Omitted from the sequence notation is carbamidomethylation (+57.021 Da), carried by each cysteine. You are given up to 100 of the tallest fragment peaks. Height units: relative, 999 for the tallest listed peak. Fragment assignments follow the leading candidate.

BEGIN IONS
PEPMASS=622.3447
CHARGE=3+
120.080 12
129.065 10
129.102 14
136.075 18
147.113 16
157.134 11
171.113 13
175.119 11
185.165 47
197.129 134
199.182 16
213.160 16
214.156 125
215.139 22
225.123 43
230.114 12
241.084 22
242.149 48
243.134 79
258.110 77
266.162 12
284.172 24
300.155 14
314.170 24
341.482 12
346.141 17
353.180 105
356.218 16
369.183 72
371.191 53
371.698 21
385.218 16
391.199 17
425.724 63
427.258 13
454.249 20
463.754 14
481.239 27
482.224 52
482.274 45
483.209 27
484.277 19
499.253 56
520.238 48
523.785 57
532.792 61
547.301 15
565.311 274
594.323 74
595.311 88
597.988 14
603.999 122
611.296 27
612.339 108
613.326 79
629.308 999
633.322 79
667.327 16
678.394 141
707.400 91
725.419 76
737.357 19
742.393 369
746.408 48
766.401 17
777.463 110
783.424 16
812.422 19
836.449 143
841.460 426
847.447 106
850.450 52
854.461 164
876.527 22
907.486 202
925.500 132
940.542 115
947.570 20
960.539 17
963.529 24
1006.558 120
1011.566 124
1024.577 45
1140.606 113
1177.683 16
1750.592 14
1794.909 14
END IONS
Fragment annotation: 629.31 y5, 841.46 y7, 742.39 y6, 565.31 y5-CH4SO, 907.49 b8-H2O, 854.46 b7, 836.45 b7-H2O, 678.39 y6-CH4SO, 925.50 b8, 214.16 a2, 1011.57 y9, 1006.56 b9-H2O, 1140.61 y10, 777.46 y7-CH4SO, 612.34 b5, 353.18 b3-NH3, 707.40 b6-H2O, 595.31 b5-NH3, 243.13 internal EL, 258.11 internal QE, 725.42 b6, 594.32 b5-H2O, 499.25 b4, 371.19 internal IQE, 482.22 b4-NH3, 242.15 b2, 185.17 internal VL-CO, 1024.58 b9, 225.12 b2-NH3, 481.24 b4-H2O, 611.30 y5-H2O, 314.17 internal IEA, 284.17 y2, 215.14 internal EL-CO, 876.53 y8-CH4SO, 371.70 y6^2, 947.57 y9-CH4SO, 484.28 internal IQEL, 346.14 internal PM[Oxidation]T, 213.16 internal VL, 385.22 y3, 147.11 y1, 356.22 internal ELI, 300.16 internal EAV, 129.10 y1-H2O, 427.26 internal LIEA, 171.11 internal AV, 266.16 y2-H2O, 230.11 internal QE-CO
Suggested sequence: QIQELIEAVVLPM[Oxidation]THK, very strong, 99%
Modified residues: oxidation on M13; Chemical formula: C83H141N21O25S; Theoretical neutral mass: 1864.0128 Da; Precursor mass error: -0.3 ppm; Bond coverage: 12 of 15; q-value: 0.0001; Order not fixed by the main ion series: Q1-I2, Q3-E4, P12-M13

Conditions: Species listed for the study: Spodoptera frugiperda and Trichoplusia ni. Proteolysis was carried out with trypsin. Charge deconvolution was applied to those fragments whose charge was readable.